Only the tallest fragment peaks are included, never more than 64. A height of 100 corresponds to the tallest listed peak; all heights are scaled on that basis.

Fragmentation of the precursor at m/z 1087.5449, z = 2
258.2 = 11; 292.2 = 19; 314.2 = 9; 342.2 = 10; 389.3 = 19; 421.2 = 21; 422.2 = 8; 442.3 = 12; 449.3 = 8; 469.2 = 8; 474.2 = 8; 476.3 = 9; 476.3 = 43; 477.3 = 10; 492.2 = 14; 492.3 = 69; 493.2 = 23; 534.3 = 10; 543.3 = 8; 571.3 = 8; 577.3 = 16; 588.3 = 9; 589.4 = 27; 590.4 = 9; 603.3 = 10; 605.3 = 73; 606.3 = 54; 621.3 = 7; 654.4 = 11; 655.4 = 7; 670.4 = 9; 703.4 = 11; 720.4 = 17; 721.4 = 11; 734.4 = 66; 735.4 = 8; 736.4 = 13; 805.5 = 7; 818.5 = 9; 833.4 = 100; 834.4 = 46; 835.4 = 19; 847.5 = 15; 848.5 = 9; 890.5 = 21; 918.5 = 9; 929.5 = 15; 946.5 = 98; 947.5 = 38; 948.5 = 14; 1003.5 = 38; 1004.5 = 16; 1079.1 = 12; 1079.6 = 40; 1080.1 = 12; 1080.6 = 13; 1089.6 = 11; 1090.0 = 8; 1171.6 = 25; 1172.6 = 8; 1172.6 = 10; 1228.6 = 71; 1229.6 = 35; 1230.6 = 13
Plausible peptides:
* YQEAIEVLGPQNENLSQNK 0.90
Theoretical neutral mass: 2173.0651 Da; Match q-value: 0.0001; Protein: PtdIns3K complex I subunit atg38 (ATG38, Q05789); Organism: Saccharomyces cerevisiae; Residues whose order the peaks leave open: Y1-Q2, P10-E13, Q17-K19
Peak labels:
b2 292.2
y3 389.3
b3 421.2
b3 13C 422.2
b4-H2O 474.2
y4 476.3
y4 13C 477.3
b4 492.3
b4 13C 493.2
y5-H2O 571.3
a5 577.3
b5-NH3 588.3
y5 589.4
y5 13C 590.4
b5 605.3
y6 703.4
b6 734.4
b6 13C 735.4
a7 805.5
b7 833.4
b7 13C 834.4
a8 918.5
b8-NH3 or y8-NH3 929.5
y8 or b8 946.5
b9 1003.5
b9 13C 1004.5
y10 1171.6
y10 13C 1172.6
y11 1228.6
y11 13C 1229.6

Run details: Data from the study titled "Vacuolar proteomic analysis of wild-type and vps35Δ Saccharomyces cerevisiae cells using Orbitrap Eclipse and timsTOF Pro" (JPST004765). Sample from Saccharomyces cerevisiae. Experimental condition: strain: BY4741; material: isolated vacuoles; genotype: vps35 deletion; time: stationary phase. The proteins were cleaved with trypsin. The fragment scans are low resolution (about ±0.5 m/z).